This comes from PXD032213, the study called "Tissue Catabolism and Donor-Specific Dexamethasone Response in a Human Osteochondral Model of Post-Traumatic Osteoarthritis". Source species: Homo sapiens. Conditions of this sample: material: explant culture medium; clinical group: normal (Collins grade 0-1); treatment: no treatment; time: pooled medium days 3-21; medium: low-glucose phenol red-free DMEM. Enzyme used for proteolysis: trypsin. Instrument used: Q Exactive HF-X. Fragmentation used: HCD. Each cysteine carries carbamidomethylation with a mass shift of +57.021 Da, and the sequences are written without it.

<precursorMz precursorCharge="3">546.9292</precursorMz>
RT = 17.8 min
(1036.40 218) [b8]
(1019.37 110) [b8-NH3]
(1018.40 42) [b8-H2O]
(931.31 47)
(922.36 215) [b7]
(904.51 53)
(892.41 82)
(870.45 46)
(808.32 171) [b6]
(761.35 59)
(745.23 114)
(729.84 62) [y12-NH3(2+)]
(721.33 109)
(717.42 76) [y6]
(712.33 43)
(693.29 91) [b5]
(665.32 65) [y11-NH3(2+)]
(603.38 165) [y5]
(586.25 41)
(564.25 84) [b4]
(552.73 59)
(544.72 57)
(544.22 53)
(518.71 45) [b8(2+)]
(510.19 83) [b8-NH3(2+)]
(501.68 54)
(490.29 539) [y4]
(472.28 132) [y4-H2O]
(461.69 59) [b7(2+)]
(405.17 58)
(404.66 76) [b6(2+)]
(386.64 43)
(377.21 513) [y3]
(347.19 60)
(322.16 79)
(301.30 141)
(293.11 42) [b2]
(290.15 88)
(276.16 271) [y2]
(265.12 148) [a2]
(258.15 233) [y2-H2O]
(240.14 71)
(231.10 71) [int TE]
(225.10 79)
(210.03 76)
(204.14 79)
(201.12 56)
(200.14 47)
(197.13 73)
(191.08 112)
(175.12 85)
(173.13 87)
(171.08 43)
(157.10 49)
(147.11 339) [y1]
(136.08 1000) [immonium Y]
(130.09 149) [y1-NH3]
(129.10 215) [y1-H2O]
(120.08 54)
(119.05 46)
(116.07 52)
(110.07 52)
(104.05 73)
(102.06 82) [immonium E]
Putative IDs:
1. YERDEDNNLLTEK | confident, 99%
Monoisotopic mass: 1637.7533 Da; Error: +7.6 ppm; Matched intensity: 69%; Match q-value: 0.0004; Measured neutral mass: 1637.766 Da; Termini: one end was not made by the enzyme